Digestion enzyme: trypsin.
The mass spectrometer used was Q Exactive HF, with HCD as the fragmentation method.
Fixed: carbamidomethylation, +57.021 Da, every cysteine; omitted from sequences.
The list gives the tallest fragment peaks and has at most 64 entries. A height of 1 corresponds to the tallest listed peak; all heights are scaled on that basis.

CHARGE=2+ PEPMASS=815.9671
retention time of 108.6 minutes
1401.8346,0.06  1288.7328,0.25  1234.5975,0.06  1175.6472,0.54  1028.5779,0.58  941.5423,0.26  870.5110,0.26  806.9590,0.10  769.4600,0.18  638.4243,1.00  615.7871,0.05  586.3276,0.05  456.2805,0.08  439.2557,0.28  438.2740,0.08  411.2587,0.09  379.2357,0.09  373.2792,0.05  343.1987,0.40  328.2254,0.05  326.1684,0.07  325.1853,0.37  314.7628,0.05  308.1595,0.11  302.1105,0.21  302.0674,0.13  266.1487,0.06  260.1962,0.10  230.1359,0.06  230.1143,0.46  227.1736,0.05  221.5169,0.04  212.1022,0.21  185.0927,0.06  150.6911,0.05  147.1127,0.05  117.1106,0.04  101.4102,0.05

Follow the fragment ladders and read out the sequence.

The precursor ion at m/z 815.9671 carries charge 2+, so its neutral mass is 1629.920 Da.

y ions in order from the C-terminus, measured from water plus a proton (19.018):
y1 147.1127: +128.0949 = K
y2 260.1962: +113.0835 = L/I
y3 373.2792: +113.0830 = L/I
y? 638.4243: +265.1451 = maybe H + K; order not shown
y? 769.4600: +131.0357 = M
y? 870.5110: +101.0510 = T
y? 941.5423: +71.0313 = A
y? 1028.5779: +87.0356 = S
y? 1175.6472: +147.0693 = F
y? 1288.7328: +113.0856 = L/I
From the final y ion to the full peptide (MH+): 342.19 = maybe R + W; order not shown

Beginning at a proton (1.007), read the b ions from the N-terminus:
b2 230.1143: +229.1070 = maybe Q + T; order not shown
b3 343.1987: +113.0844 = L/I
b4 456.2805: +113.0818 = L/I

What the steps support is [229.1070 Da]LLFSATM[265.1451 Da]LLK; they leave the rest open. I and L are not distinguished.

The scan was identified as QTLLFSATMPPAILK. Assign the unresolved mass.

- QT: calculated 229.106, observed 229.1070
- PPA: calculated 265.143, observed 265.1451
The whole peptide comes to 1629.916 Da, against 1629.920 measured.

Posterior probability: 0.99
Annotated peaks: y1 = 147.1127; b2-H2O = 212.1022; LL internal = 227.1736; b2 = 230.1143; y2 = 260.1962; PPA internal = 266.1487; b3-H2O = 325.1853; b3-NH3 = 326.1684; TLL internal = 328.2254; b3 = 343.1987; y3 = 373.2792; PPAI internal = 379.2357; b4-H2O = 438.2740; b4-NH3 = 439.2557; b4 = 456.2805; b5-NH3 = 586.3276; y6 = 638.4243; y7 = 769.4600; prec-H2O²⁺ = 806.9590; y8 = 870.5110; y9 = 941.5423; y10 = 1028.5779; y11 = 1175.6472; y12 = 1288.7328